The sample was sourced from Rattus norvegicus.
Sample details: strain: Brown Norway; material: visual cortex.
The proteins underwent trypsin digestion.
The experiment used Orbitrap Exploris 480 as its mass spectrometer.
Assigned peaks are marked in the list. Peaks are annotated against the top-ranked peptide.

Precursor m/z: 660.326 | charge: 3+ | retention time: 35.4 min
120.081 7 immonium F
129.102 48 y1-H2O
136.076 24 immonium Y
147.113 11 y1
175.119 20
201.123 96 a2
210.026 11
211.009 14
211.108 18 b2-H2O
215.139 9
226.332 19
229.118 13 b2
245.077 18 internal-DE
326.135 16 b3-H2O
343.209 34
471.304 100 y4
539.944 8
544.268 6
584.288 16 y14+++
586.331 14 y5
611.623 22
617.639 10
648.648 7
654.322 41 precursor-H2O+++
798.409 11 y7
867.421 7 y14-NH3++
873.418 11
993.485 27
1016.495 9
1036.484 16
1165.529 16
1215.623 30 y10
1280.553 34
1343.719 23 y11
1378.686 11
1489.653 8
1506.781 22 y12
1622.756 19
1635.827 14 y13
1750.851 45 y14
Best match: EVDEYKNFRPDDPARK
Estimated probability: 99%
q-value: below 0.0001
Protein match: Dynamin-1 (Dnm1, P21575)
Protein positions: 310-325
Species: Rattus norvegicus
Measured neutral mass: 1977.956 Da